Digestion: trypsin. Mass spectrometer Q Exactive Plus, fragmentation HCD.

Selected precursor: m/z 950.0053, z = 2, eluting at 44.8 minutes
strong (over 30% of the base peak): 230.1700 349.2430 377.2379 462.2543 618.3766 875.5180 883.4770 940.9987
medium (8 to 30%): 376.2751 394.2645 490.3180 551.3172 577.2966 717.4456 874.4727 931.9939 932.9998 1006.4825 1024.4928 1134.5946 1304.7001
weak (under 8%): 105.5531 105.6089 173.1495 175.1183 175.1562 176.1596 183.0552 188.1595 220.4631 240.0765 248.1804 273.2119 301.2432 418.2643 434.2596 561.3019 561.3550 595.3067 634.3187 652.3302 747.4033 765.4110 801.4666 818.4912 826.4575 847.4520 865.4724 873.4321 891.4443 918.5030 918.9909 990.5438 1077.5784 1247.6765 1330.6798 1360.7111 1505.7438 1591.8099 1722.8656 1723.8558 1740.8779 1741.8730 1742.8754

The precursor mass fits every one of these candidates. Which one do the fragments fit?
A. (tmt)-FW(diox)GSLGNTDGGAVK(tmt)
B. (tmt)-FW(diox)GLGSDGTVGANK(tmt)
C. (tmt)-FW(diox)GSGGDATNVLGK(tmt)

B, (tmt)-FW(diox)GLGSDGTVGANK(tmt).

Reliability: strong, 90%
Ion assignments:
230.1700: tag ion
349.2430: a1
376.2751: y1
377.2379: b1
490.3180: y2
561.3550: y3
577.2966: b2-H2O
595.3067: b2
618.3766: y4
634.3187: b3-H2O
652.3302: b3
717.4456: y5
747.4033: b4-H2O
765.4110: b4
801.4666: y6-NH3
818.4912: y6
875.5180: y7
940.9987: precursor-H2O++
990.5438: y8
1006.4825: b7-H2O
1024.4928: b7
1077.5784: y9
1134.5946: y10
1247.6765: y11
1304.7001: y12